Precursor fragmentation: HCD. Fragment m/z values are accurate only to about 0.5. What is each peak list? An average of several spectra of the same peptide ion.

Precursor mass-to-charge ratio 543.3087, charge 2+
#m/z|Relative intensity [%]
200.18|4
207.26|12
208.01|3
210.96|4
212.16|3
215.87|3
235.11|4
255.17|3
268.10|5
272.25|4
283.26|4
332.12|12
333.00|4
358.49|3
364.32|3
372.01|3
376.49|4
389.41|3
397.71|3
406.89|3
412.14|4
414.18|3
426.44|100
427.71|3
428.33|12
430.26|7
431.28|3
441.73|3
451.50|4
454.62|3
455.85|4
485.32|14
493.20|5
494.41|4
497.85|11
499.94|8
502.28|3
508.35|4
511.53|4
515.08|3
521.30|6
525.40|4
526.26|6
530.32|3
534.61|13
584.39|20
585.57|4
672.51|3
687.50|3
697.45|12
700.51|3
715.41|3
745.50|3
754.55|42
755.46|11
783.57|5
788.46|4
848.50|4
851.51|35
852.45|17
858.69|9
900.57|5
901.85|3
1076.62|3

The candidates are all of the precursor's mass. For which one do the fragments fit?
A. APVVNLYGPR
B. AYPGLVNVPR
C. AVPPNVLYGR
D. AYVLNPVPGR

The answer is B, AYPGLVNVPR. Matches among the b and y ions: 2 for A, 12 for B, 2 for C and 6 for D.

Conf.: almost certain, 99%
Peak labels: 207.26 a2, 235.11 b2, 255.17 y2-NH3, 272.25 y2, 332.12 b3, 426.44 y8^2, 485.32 y4, 502.28 b5, 534.61 parent-H2O^2, 584.39 y5, 585.57 y5 iso1, 697.45 y6, 715.41 b7, 754.55 y7, 755.46 y7 iso1, 851.51 y8, 852.45 y8 iso1